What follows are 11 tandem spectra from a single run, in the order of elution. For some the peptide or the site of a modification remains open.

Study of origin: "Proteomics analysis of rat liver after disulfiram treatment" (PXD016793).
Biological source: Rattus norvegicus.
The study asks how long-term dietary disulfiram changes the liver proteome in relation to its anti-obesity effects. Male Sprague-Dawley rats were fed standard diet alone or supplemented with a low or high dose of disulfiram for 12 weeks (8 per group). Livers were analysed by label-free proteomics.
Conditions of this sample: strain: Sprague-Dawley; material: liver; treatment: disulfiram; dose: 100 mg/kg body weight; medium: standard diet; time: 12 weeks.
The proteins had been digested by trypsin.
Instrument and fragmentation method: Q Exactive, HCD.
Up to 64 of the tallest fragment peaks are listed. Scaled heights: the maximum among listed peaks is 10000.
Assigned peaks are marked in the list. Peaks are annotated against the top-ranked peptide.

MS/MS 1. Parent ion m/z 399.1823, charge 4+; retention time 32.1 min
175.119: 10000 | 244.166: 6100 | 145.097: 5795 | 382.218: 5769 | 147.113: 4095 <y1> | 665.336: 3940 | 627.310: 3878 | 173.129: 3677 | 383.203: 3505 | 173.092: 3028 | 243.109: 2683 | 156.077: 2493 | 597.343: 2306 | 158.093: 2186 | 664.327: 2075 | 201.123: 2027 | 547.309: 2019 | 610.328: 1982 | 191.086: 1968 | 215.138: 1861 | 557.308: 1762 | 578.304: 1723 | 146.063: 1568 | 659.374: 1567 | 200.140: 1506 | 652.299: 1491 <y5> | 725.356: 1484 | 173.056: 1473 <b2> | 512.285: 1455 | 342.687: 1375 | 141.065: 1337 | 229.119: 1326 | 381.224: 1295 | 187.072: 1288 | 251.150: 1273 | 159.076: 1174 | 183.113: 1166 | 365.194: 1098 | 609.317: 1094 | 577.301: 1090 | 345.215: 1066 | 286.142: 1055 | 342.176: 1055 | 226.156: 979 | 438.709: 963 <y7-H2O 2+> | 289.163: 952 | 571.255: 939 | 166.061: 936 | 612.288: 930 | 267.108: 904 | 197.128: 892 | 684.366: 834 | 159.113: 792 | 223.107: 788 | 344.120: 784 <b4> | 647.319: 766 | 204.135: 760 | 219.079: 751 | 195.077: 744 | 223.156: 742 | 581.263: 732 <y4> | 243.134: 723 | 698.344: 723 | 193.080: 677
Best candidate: N[Deamidated]GGNQEVEIAHC[Carbamidomethyl]HK
Conf.: possible
Alternative assignments: none found

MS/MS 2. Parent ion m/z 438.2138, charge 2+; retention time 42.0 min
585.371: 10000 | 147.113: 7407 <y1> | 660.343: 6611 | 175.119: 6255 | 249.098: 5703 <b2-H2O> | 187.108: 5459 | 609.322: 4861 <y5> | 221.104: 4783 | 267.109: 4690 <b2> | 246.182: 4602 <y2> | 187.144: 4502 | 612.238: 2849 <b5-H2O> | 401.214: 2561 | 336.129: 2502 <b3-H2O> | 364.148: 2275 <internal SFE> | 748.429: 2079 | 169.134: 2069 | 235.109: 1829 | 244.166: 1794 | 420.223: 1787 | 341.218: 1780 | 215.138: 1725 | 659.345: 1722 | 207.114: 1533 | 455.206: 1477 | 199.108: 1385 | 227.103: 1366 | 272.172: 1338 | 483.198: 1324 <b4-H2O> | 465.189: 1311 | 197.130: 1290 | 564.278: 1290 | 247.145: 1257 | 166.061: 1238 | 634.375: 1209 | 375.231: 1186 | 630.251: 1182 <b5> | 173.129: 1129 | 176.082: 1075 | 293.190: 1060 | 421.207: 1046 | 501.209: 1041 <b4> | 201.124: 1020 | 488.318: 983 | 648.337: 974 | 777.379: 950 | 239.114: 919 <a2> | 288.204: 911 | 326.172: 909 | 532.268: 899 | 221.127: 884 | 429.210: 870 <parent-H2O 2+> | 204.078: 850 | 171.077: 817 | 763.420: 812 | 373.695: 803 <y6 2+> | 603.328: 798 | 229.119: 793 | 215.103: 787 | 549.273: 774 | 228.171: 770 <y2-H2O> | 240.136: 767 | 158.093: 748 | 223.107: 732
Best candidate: EHSFEVK
Conf.: probable
Alternative assignments: none found
Calculated mass: 874.4185 Da
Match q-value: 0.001
Order not fixed by the main ion series: S3-F4

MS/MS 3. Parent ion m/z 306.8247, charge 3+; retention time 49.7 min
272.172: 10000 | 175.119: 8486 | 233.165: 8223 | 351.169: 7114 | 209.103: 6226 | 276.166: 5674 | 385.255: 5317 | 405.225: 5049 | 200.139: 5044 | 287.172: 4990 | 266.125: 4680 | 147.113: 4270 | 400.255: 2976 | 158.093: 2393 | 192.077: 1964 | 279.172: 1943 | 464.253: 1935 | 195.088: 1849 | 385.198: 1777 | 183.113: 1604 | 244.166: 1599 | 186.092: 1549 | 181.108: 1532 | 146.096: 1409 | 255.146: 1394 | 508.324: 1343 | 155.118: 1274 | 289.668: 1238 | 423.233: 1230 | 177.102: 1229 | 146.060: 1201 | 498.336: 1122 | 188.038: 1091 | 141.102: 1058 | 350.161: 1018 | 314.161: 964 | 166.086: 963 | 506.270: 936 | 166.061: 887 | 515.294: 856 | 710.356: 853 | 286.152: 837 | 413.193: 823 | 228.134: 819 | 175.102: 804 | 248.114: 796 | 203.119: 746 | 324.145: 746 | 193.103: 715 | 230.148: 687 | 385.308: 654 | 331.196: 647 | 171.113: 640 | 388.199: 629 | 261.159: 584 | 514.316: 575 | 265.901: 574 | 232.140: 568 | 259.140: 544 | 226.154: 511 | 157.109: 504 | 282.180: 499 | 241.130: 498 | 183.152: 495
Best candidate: unknown

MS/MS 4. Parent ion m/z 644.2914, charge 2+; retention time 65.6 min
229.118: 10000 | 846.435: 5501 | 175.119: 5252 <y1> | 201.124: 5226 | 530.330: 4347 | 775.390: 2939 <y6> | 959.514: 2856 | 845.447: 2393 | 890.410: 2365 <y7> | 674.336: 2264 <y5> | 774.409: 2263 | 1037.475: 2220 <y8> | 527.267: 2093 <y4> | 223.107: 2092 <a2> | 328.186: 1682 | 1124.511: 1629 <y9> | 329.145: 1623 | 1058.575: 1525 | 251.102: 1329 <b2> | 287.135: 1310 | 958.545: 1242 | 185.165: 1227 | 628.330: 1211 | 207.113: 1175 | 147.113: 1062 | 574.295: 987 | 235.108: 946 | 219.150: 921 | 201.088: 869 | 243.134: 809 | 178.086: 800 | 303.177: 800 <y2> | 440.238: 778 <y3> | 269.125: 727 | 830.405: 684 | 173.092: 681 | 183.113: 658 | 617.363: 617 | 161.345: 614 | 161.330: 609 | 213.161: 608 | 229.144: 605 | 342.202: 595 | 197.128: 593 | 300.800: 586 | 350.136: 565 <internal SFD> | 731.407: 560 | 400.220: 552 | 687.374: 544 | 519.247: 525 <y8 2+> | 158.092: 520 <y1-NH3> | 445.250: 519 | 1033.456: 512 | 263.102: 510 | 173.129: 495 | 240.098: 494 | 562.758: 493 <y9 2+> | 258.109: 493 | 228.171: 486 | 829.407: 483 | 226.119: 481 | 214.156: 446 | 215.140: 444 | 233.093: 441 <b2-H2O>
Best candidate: YSFDTFSHQR
Conf.: confident
Alternative assignments: none found
Calculated mass: 1286.5680 Da
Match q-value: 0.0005
Taxon: Rattus norvegicus
Order not fixed by the main ion series: none

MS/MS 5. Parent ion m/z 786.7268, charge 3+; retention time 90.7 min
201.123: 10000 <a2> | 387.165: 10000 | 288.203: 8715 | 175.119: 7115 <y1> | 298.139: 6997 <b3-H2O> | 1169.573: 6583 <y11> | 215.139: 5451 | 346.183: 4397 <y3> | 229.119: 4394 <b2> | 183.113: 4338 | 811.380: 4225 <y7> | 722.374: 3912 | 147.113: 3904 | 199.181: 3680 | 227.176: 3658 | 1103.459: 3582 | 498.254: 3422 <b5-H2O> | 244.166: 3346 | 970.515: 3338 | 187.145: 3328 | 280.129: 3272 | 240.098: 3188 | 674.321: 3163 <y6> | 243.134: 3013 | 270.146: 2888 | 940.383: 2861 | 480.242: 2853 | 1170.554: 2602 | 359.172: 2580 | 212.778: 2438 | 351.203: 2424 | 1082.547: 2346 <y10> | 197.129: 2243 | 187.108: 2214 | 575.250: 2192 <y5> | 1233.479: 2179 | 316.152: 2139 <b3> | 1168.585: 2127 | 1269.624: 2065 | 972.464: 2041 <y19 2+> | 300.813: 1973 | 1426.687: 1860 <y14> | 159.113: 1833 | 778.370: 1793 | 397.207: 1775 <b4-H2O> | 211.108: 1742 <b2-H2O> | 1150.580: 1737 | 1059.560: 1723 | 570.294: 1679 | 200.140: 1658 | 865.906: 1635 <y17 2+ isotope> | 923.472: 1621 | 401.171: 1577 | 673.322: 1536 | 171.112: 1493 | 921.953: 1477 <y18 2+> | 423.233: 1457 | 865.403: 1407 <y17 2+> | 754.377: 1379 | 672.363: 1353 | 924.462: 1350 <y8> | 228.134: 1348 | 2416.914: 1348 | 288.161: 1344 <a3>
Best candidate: EVSVTIESSGTVSGTLHVNN[Deamidated]GNR
Conf.: probable
Alternative assignments: none found
Calculated mass: 2357.1459 Da
Order not fixed by the main ion series: E1-V2, E7-S9, G10-V12, G14-T15, N19-N20, G21-N22

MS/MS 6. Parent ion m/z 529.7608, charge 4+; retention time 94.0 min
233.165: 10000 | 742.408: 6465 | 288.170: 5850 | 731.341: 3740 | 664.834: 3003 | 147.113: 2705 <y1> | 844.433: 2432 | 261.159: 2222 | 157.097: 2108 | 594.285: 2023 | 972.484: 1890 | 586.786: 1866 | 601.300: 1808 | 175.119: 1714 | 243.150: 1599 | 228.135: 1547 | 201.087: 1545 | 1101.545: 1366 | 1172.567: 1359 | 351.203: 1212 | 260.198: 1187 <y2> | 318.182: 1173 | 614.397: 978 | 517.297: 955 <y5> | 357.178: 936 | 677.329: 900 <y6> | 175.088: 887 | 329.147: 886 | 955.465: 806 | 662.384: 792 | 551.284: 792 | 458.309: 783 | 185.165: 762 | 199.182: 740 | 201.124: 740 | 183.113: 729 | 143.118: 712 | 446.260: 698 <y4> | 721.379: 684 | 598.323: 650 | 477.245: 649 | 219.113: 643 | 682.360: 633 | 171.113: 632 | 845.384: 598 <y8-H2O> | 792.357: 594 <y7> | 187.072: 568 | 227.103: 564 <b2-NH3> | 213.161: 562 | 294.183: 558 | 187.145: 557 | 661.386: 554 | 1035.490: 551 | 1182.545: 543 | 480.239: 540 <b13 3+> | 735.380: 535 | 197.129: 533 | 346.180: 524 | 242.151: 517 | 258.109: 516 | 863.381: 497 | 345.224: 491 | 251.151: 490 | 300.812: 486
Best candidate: DKHSPELQVAFADC[Carbamidomethyl]AADIK via the M+1 peak
Conf.: probable
Alternative assignments: none found
Calculated mass: 2114.0103 Da
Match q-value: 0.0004
Taxon: Rattus norvegicus
Order not fixed by the main ion series: D1-A12, A16-D17

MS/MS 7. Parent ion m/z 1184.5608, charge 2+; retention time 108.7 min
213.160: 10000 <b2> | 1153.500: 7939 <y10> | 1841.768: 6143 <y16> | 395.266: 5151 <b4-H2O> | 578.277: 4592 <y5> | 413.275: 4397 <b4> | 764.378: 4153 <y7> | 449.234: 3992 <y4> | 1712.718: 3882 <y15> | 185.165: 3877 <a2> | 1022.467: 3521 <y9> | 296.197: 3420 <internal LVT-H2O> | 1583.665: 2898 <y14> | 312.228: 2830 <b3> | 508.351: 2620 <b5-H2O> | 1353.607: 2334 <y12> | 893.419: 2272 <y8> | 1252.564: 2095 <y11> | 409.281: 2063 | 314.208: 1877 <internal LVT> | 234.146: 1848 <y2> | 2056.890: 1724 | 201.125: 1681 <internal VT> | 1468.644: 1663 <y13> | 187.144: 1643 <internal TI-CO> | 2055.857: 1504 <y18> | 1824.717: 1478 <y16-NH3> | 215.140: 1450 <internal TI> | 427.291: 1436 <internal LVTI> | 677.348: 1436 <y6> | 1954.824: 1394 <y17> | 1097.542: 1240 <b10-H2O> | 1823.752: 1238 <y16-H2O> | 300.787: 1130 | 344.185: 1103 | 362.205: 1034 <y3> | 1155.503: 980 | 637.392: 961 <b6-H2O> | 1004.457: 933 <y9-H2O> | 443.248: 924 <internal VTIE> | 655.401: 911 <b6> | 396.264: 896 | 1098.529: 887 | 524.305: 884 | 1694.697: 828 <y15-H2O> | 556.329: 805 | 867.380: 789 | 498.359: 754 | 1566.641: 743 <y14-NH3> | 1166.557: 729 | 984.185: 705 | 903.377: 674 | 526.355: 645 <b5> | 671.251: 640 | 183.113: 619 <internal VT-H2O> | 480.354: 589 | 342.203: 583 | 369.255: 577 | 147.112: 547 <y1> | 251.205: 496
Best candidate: VLVTIEEDDTVMEESVESQSK via the M+1 peak
Conf.: confident
Alternative assignments: none found
Calculated mass: 2366.1047 Da
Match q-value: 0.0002
Taxon: Rattus norvegicus
Order not fixed by the main ion series: V1-L2

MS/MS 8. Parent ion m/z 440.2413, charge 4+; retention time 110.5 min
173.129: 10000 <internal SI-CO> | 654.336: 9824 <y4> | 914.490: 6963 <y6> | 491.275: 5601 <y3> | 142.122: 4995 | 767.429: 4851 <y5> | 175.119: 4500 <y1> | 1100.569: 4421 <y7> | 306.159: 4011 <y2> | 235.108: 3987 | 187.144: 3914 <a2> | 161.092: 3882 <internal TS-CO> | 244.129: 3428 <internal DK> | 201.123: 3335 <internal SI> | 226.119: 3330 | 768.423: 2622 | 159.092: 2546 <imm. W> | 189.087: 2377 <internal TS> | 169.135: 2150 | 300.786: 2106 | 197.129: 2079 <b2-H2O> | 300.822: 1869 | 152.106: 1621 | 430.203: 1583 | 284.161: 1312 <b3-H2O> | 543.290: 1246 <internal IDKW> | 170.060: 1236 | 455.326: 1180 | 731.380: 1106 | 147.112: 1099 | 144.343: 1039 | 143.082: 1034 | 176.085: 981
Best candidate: LTSIDKWFLYK[Carbamidomethyl]MR
Conf.: likely
Alternative assignments: none found

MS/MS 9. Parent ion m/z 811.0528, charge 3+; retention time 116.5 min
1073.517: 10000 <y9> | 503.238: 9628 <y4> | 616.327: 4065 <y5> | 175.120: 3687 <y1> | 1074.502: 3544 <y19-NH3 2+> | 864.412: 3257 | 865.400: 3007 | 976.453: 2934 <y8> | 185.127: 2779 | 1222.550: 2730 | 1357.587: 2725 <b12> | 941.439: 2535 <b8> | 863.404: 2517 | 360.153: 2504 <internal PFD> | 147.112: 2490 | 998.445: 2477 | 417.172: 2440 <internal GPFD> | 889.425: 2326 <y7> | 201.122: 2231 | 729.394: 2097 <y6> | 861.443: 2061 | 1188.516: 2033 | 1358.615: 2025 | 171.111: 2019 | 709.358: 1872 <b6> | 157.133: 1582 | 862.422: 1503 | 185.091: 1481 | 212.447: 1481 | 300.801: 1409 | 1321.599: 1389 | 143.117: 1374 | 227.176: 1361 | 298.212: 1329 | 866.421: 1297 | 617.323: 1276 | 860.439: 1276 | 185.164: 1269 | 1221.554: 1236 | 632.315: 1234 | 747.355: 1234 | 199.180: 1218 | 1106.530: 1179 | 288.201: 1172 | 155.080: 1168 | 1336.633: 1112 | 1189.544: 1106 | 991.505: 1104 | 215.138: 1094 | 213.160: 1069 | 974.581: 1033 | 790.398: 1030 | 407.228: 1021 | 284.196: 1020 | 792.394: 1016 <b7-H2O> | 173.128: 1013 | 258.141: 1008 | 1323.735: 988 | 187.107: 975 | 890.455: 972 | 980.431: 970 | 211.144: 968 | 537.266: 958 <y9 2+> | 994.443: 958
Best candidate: HKDTQVTMGPFDPSC[Carbamidomethyl]LLPAC[Carbamidomethyl]R via the M+1 peak
Conf.: probable
Alternative assignments: none found
Calculated mass: 2429.1290 Da
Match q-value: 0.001
Taxon: Rattus norvegicus
Order not fixed by the main ion series: H1-V6, T7-M8, G9-D12, P18-C20

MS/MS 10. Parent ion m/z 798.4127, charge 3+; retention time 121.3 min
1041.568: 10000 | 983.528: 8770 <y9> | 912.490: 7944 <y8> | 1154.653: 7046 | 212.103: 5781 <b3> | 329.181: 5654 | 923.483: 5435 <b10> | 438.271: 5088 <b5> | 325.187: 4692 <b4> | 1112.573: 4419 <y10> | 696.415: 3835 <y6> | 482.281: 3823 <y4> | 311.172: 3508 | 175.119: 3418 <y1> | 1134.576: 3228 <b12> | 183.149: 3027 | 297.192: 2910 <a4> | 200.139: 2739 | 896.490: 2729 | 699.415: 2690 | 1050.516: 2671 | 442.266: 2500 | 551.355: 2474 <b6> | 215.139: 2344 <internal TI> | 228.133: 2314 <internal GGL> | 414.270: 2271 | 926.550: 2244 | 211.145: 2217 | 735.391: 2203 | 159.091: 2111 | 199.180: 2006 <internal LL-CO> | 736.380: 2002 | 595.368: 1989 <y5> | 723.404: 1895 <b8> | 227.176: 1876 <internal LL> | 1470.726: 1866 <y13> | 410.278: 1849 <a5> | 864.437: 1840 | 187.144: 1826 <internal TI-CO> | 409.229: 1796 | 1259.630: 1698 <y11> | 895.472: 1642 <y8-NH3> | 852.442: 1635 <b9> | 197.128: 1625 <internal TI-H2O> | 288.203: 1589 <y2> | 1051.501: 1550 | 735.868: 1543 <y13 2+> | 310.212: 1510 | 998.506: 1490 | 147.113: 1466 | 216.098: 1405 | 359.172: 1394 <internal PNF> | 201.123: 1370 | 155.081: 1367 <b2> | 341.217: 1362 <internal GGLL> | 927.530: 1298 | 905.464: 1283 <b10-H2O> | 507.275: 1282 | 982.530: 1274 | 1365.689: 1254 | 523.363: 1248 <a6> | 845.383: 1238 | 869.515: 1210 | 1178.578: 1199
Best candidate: PGGLLLGDEAPNFEAN[Deamidated]TTIGHIR
Conf.: probable
Alternative assignments: none found
Calculated mass: 2392.2023 Da
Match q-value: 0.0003
Taxon: Rattus norvegicus
Order not fixed by the main ion series: P1-G2, G7-D8, P11-N12, N16-T17, G20-H21

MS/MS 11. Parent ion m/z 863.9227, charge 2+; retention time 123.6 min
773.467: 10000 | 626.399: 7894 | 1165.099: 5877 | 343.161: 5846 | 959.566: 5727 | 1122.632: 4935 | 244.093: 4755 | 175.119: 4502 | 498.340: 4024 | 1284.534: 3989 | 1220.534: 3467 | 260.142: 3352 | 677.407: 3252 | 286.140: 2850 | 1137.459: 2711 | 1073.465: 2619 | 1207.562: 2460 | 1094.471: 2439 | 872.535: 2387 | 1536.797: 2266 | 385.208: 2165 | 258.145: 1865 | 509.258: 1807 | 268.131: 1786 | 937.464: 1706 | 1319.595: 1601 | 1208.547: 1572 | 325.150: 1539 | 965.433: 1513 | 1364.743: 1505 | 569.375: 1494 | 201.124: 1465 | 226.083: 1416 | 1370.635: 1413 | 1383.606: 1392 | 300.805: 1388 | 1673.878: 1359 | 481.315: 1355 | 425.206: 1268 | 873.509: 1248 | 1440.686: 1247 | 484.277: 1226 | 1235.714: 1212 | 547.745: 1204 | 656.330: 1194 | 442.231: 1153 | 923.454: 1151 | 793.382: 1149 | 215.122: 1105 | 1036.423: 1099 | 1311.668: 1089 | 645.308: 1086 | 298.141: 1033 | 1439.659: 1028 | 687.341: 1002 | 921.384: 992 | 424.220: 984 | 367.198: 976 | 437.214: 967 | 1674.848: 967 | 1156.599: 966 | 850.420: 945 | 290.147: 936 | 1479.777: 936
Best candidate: not identified